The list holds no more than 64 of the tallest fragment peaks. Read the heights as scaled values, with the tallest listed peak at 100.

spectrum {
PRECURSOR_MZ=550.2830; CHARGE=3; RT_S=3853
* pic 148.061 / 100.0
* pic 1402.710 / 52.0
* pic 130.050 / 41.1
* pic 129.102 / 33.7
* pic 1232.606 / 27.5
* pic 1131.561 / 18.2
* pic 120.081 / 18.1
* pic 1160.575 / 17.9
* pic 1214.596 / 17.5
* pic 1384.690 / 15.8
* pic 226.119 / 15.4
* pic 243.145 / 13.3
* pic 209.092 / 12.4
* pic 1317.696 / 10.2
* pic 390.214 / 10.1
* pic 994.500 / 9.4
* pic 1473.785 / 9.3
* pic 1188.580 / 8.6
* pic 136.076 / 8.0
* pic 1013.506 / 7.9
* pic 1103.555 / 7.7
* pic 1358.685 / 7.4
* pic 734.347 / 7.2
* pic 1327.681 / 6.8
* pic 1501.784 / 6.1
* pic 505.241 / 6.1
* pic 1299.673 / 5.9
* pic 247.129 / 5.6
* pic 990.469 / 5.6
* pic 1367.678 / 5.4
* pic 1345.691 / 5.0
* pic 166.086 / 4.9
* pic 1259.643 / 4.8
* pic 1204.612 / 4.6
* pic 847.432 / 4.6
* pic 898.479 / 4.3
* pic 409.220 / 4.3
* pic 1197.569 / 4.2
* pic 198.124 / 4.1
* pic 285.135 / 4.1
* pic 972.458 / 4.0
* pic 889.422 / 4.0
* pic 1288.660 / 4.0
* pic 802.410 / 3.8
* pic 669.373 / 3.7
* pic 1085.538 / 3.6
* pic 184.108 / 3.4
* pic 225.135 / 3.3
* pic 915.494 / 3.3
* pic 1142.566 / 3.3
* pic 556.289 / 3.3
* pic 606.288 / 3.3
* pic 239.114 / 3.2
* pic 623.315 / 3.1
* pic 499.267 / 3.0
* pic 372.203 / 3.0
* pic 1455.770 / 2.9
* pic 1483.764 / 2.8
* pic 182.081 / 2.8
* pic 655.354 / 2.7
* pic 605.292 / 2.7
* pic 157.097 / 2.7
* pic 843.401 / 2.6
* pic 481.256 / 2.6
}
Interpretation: NKFDTQLFHTIGVE 99%
Monoisotopic mass: 1647.8257 Da
Backbone bonds with an ion: 12 of 13
From protein: Ras-related protein Rab-9A (RAB9A, P51151)
Species: Homo sapiens
Neutral mass: 1647.827 Da
Peak annotations: 148.061: y(1), 1402.710: b(12), 130.050: y(1)-18, 129.102: int(GV-28), 1232.606: b(10), 1131.561: b(9), 120.081: immonium F, 1214.596: b(10)-18, 1384.690: b(12)-18, 226.119: b(2)-17, 243.145: b(2), 1317.696: a(11), 390.214: b(3), 994.500: b(8), 1473.785: a(13), 734.347: b(6), 1327.681: b(11)-18, 1501.784: b(13), 505.241: b(4), 247.129: y(2), 1345.691: b(11), 1204.612: a(10), 847.432: b(7), 409.220: int(HTIG), 285.135: int(FH), 802.410: y(7), 225.135: b(2)-18, 915.494: y(8), 606.288: b(5), 239.114: int(HT), 499.267: int(LFHT), 372.203: b(3)-18, 1483.764: b(13)-18, 157.097: int(GV)

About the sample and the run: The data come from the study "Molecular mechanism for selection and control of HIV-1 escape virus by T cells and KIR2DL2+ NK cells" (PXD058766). The study's record names Homo sapiens and Human immunodeficiency virus 1. Recorded for this sample: strain: CD4.221-C*12:02; material: B lymphoblastoid cells; treatment: HIV-1 NL4-3 PolV472A infection; genotype: virus Pol V472A mutant; time: 3 days post infection; extract: HLA class I peptides (W6/32 immunoprecipitation); fraction: even fraction pool. Which protease was used? None; the peptides were measured undigested. Instrument of acquisition: Q Exactive HF.